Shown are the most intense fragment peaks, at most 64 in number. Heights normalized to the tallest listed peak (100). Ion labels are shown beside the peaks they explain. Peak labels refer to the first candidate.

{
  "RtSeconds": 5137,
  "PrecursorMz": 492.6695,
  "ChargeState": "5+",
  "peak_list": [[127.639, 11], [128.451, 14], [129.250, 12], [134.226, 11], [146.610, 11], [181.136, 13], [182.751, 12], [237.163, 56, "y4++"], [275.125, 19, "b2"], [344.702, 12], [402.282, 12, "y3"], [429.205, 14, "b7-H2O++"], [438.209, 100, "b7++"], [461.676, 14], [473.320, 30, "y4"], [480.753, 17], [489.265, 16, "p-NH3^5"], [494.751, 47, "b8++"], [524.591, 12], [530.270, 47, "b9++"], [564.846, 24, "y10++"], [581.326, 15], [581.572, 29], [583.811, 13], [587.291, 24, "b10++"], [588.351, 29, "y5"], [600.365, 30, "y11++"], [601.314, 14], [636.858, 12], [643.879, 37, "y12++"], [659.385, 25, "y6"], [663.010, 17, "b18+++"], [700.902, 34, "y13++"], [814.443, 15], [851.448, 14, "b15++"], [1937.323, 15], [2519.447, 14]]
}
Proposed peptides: {"HHTRIDDIANSATRLVADAVRK": 0.99}
Error: -1.7 ppm; Species: Trichoplusia ni; Measured neutral mass: 2458.311 Da; Stretches of unproven order: T3-D7, T13-L15, V20-K22

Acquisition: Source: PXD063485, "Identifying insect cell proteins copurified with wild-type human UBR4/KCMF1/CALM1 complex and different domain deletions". The origin of the sample is Trichoplusia ni. Conditions of this sample: strain: High Five cells; material: purified recombinant human UBR4/KCMF1/CALM1 complex with copurified insect proteins; extract: HisTrap affinity and size-exclusion purification. Cleaved with trypsin. Spectra from Orbitrap Exploris 480, fragmentation method HCD.